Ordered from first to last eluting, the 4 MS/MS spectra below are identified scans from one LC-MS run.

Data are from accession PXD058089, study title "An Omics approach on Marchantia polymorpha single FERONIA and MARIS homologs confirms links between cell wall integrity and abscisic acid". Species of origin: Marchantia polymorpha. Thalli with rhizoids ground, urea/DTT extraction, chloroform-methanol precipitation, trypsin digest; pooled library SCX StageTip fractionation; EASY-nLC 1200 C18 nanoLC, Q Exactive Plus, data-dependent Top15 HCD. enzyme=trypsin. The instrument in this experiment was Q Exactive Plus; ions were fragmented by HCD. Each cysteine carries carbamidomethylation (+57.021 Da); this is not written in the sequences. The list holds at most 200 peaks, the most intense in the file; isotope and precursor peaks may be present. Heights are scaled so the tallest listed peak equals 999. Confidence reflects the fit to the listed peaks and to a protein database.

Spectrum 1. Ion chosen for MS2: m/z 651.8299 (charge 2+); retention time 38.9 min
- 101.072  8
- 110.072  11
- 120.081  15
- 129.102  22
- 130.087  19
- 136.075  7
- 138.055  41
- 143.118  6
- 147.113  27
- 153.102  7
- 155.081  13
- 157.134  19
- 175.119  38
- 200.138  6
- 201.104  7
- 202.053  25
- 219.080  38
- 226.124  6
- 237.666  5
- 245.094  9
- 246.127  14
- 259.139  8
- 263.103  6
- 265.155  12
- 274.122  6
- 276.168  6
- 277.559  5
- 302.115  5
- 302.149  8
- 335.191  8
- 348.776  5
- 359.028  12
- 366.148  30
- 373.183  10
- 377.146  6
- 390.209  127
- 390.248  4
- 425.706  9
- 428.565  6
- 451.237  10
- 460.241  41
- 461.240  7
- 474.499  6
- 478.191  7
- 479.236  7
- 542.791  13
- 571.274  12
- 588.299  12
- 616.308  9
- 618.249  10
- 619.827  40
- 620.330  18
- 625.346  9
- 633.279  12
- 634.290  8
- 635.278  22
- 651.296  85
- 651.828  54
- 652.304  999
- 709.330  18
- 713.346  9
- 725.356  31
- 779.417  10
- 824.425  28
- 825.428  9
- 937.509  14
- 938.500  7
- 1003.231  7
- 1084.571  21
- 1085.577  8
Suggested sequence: AM[Oxidation]FIVHQPTDK (prob. 99%)
Precursor mass error: +1.1 ppm
Explained intensity: 25%
Neutral mass: 1301.645 Da
Ions assigned: 101.072 is imm(Q); 110.072 is imm(H); 120.081 is imm(F); 129.102 is y1-H2O; 130.087 is y1-NH3; 147.113 is y1; 155.081 is b2-CH4SO; 219.080 is b2; 302.149 is b3-CH4SO; 366.148 is b3; 451.237 is a4; 460.241 is y4; 479.236 is b4; 542.791 is y9 2+; 571.274 is y5-NH3; 588.299 is y5; 616.308 is y10 2+; 619.827 is precursor-CH4SO 2+; 620.330 is precursor-CH4SO 2+ M+1; 651.828 is precursor 2+; 725.356 is y6; 779.417 is b7-CH4SO; 824.425 is y7; 825.428 is y7 M+1; 937.509 is y8; 1084.571 is y9; 1085.577 is y9 M+1

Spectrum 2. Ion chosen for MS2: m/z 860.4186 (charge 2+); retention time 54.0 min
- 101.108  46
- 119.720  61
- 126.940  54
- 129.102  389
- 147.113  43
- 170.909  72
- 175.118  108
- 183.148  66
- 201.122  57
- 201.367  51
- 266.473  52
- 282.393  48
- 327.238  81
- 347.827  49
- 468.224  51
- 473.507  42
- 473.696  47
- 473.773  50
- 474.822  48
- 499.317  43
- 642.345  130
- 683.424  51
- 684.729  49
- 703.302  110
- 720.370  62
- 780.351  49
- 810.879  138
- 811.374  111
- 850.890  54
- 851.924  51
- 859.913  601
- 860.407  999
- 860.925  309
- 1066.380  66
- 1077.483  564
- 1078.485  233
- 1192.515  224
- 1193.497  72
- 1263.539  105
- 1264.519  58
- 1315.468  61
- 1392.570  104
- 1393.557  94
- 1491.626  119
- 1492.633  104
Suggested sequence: KVVEADPAEAEEFER via the M+1 peak (prob. 90%)
Explained intensity: 36%
Neutral mass: 1718.823 Da (M+1 peak)
Ions assigned: 101.108 is a1; 175.118 is y1; 327.238 is b3; 642.345 is b6; 780.351 is y6; 859.913 is precursor 2+; 1077.483 is y9; 1078.485 is y9 M+1; 1192.515 is y10; 1263.539 is y11

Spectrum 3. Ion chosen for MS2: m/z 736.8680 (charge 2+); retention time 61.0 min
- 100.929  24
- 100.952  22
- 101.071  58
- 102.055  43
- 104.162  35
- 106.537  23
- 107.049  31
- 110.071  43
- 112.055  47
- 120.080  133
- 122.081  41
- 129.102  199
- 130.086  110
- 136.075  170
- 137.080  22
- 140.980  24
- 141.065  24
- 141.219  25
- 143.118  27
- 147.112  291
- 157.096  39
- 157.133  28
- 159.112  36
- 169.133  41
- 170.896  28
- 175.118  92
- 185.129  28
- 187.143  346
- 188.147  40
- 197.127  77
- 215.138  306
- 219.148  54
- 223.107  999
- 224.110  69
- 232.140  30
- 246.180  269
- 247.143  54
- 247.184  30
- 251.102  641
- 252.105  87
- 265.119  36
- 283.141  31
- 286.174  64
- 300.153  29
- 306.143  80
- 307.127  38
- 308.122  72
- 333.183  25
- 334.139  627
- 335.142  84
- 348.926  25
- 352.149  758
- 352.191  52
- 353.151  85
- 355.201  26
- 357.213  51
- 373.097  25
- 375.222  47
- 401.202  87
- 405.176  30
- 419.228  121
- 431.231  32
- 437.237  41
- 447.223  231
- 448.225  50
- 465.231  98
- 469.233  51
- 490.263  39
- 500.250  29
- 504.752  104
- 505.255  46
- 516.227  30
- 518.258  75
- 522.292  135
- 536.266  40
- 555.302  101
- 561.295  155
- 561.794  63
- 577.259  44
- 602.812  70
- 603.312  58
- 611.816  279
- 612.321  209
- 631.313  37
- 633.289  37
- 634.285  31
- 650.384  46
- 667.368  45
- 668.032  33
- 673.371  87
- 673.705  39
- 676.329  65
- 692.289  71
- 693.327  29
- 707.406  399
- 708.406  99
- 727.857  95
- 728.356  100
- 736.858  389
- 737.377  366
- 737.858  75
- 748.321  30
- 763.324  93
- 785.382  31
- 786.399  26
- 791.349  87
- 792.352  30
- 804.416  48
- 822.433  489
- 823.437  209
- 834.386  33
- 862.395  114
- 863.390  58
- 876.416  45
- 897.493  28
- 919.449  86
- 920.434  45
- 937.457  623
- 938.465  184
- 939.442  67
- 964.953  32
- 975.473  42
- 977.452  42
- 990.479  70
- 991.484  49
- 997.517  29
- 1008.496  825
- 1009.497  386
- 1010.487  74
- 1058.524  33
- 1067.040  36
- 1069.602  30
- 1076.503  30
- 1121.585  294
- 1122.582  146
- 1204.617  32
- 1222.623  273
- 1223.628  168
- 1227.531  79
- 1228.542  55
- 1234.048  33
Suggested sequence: SYTLADN[Deamidated]GKFEVK (prob. 99%)
Precursor mass error: +1.3 ppm
Explained intensity: 75%
Neutral mass: 1471.721 Da
Ions assigned: 102.055 is imm(E); 120.080 is imm(F); 129.102 is y1-H2O; 130.086 is y1-NH3; 136.075 is imm(Y); 137.080 is imm(Y) M+1; 147.112 is y1; 157.133 is internal LA-CO; 185.129 is internal LA; 187.143 is internal TL-CO; 188.147 is internal TL-CO M+1; 197.127 is internal TL-H2O; 215.138 is internal TL; 223.107 is a2; 224.110 is a2 M+1; 246.180 is y2; 247.184 is y2 M+1; 251.102 is b2; 252.105 is b2 M+1; 265.119 is internal YT; 286.174 is internal TLA; 300.153 is internal LAD; 334.139 is b3-H2O; 335.142 is b3-H2O M+1; 352.149 is b3; 353.151 is b3 M+1; 357.213 is y3-H2O; 375.222 is y3; 401.202 is internal TLAD; 437.237 is a4; 447.223 is b4-H2O; 448.225 is b4-H2O M+1; 465.231 is b4; 469.233 is y8 2+; 504.752 is y9 2+; 505.255 is y9 2+ M+1; 518.258 is b5-H2O; 522.292 is y4; 536.266 is b5; 561.295 is y10 2+; 561.794 is y10 2+ M+1; 602.812 is y11-H2O 2+; 603.312 is y11-H2O 2+ M+1; 611.816 is y11 2+; 612.321 is y11 2+ M+1; 633.289 is b6-H2O; 650.384 is y5; 707.406 is y6; 708.406 is y6 M+1; 727.857 is precursor-H2O 2+; 728.356 is precursor-NH3 2+; 804.416 is y7-H2O; 822.433 is y7; 823.437 is y7 M+1; 919.449 is y8-H2O; 920.434 is y8-NH3; 937.457 is y8; 938.465 is y8 M+1; 990.479 is y9-H2O; 991.484 is y9-H2O M+1; 1008.496 is y9; 1009.497 is y9 M+1; 1121.585 is y10; 1122.582 is y10 M+1; 1204.617 is y11-H2O; 1222.623 is y11; 1223.628 is y11 M+1

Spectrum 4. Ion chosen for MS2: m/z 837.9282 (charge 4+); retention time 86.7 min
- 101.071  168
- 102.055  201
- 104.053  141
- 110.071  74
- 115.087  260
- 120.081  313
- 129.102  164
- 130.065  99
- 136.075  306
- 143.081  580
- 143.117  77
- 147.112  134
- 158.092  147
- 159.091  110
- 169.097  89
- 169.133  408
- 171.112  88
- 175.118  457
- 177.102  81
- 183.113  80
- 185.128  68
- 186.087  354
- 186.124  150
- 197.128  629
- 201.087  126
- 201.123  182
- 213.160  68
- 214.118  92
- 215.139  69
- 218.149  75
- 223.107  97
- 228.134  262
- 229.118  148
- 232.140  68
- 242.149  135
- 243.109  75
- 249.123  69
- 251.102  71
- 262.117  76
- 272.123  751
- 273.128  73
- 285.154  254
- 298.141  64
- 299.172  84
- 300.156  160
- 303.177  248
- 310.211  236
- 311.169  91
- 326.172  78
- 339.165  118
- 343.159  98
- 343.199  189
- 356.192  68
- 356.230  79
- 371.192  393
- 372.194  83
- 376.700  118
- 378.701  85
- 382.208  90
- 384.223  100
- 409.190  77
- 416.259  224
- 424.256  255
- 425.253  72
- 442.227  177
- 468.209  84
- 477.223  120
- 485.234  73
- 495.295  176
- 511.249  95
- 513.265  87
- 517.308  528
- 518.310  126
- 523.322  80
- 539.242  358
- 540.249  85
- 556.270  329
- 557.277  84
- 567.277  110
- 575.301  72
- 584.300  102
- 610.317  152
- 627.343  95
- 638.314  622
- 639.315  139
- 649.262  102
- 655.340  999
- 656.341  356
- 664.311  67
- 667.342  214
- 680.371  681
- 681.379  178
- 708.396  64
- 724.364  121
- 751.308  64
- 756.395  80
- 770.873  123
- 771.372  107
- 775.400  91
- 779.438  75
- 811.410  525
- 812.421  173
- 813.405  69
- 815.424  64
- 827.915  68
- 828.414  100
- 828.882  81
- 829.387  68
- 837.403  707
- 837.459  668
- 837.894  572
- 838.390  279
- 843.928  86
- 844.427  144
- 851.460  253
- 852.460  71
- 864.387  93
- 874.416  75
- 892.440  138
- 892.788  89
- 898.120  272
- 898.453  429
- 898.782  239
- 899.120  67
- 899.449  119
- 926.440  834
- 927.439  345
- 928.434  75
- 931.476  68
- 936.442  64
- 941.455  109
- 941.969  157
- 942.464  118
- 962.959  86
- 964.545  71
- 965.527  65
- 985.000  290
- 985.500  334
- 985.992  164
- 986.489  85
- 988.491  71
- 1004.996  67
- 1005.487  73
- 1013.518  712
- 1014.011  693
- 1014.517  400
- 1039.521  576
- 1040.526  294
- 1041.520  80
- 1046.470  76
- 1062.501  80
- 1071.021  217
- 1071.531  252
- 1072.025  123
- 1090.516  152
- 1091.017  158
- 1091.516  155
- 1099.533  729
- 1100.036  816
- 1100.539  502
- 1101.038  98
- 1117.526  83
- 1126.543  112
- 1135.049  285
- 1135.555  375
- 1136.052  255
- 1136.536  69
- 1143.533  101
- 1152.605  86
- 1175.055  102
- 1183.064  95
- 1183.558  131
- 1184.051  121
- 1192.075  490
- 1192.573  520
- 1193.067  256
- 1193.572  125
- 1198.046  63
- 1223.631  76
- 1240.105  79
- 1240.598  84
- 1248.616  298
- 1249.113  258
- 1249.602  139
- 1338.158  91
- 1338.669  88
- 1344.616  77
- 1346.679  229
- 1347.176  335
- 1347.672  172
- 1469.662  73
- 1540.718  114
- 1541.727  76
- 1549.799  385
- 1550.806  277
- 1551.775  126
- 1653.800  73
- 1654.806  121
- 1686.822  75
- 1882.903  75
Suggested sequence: AAEVANVPVINAGDGPGQHPTQALLDMYTIQR via the M+2 peak (prob. 99%)
Explained intensity: 73%
Neutral mass: 3347.684 Da (M+2 peak)
Ions assigned: 101.071 is imm(Q); 102.055 is imm(E); 104.053 is imm(M); 110.071 is imm(H); 115.087 is a2; 136.075 is imm(Y); 143.081 is b2; 143.117 is internal VA-CO; 158.092 is y1-NH3; 169.133 is internal VP-CO; 171.112 is internal VA; 175.118 is y1; 185.128 is internal AL; 186.087 is internal AN; 186.124 is internal NV-CO; 197.128 is internal VP; 201.087 is internal AE; 201.123 is internal EV-CO; 213.160 is internal VI; 214.118 is internal NV; 215.139 is internal TI; 228.134 is internal IN; 229.118 is internal EV; 242.149 is internal IQ; 243.109 is internal NAG; 272.123 is b3; 273.128 is b3 M+1; 285.154 is internal VAN; 299.172 is internal INA; 300.156 is internal AEV; 303.177 is y2; 310.211 is internal PVI; 311.169 is internal NVP; 343.199 is a4; 356.192 is internal INAG; 371.192 is b4; 372.194 is b4 M+1; 382.208 is internal ANVP; 384.223 is internal VANV; 416.259 is y3; 424.256 is internal PVIN; 442.227 is b5; 517.308 is y4; 518.310 is y4 M+1; 539.242 is b6-NH3; 540.249 is b6-NH3 M+1; 556.270 is b6; 557.277 is b6 M+1; 627.343 is a7; 638.314 is b7-NH3; 639.315 is b7-NH3 M+1; 655.340 is b7; 656.341 is b7 M+1; 667.342 is y11-H2O 2+; 680.371 is y5; 681.379 is y5 M+1; 775.400 is y13 2+; 811.410 is y6; 843.928 is y14 2+; 844.427 is y14 2+ M+1; 851.460 is b9; 852.460 is b9 M+1; 898.120 is y25 3+; 898.453 is y25 3+ M+1; 898.782 is y25 3+ M+2; 899.120 is y25 3+ M+3; 926.440 is y7; 927.439 is y7 M+1; 928.434 is y7 M+2; 964.545 is b10; 985.000 is y17 2+; 985.500 is y17 2+ M+1; 1004.996 is y18-NH3 2+; 1013.518 is y18 2+; 1014.011 is y18 2+ M+1; 1014.517 is y18 2+ M+2; 1039.521 is y8; 1040.526 is y8 M+1; 1041.520 is y8 M+2; 1062.501 is y19-NH3 2+; 1071.021 is y19 2+; 1071.531 is y19 2+ M+1; 1072.025 is y19 2+ M+2; 1099.533 is y20 2+; 1100.036 is y20 2+ M+1; 1100.539 is y20 2+ M+2; 1101.038 is y20 2+ M+3; 1126.543 is y21-NH3 2+; 1135.049 is y21 2+; 1135.555 is y21 2+ M+1; 1136.052 is y21 2+ M+2; 1152.605 is y9; 1183.064 is y22-H2O 2+; 1183.558 is y22-H2O 2+ M+1; 1184.051 is y22-H2O 2+ M+2; 1192.075 is y22 2+; 1192.573 is y22 2+ M+1; 1193.067 is y22 2+ M+2; 1193.572 is y22 2+ M+3; 1240.105 is y23-NH3 2+; 1240.598 is y23-NH3 2+ M+1; 1248.616 is y23 2+; 1249.113 is y23 2+ M+1; 1338.158 is y25-NH3 2+; 1338.669 is y25-NH3 2+ M+1; 1346.679 is y25 2+; 1347.176 is y25 2+ M+1; 1347.672 is y25 2+ M+2; 1549.799 is y13; 1550.806 is y13 M+1